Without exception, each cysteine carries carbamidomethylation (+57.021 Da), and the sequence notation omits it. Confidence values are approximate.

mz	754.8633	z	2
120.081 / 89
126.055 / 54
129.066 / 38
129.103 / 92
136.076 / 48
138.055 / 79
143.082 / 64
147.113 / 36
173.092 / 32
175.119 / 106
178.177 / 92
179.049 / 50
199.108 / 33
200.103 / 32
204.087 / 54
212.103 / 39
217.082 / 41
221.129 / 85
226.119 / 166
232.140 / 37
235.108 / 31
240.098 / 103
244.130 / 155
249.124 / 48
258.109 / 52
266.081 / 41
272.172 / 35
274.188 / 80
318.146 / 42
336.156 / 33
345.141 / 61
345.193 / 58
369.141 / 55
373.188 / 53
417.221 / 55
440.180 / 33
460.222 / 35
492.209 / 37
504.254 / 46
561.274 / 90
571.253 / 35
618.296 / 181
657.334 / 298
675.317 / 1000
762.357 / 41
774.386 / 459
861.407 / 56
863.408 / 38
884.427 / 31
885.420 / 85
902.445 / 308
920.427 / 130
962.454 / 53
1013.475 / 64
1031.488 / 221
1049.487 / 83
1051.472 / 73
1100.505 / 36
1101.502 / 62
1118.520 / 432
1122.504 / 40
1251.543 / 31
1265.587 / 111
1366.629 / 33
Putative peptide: AATFSEQVGGGSGGAGR
Certainty: high, 99%
Other possibilities: none close
Mods: none | Molecular formula: C61H97N21O24 | Theoretical neutral mass: 1507.7015 Da | Backbone bonds with an ion: 13 of 16 | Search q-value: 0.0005 | Neutral mass: 1507.712 Da
Identified fragments:
y(1)	175.119
y(2)	232.140
y(5)	417.221
y(6)	504.254
y(7)	561.274
y(8)	618.296
y(9)	675.317
y(10)	774.386
y(11)	902.445
y(12)	1031.488
y(13)	1118.520
y(14)	1265.587
y(15)	1366.629
b(2)	143.082
b(3)	244.130
y(11)-H2O	884.427
y(11)-NH3	885.420
y(12)-H2O	1013.475
y(13)-H2O	1100.505
y(13)-NH3	1101.502
b(3)-H2O	226.119
b(4)-H2O	373.188
b(5)-H2O	460.222
internal GA	129.066
internal AT	173.092
internal SE	217.082
internal TF-CO	221.129
internal FS	235.108
internal EQ-H2O	240.098
internal TF	249.124
internal EQ	258.109
internal TFS-H2O	318.146
internal TFS	336.156
internal SEQ	345.141
internal FSEQ	492.209
imm F	120.081

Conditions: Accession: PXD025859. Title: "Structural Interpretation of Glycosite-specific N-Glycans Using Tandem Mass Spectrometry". Recorded for this sample: organism: Mus musculus; material: brain; treatment: hexosaminidase. The protein sample was treated with trypsin for digestion. MS instrument: Orbitrap Fusion Lumos | fragmentation: HCD.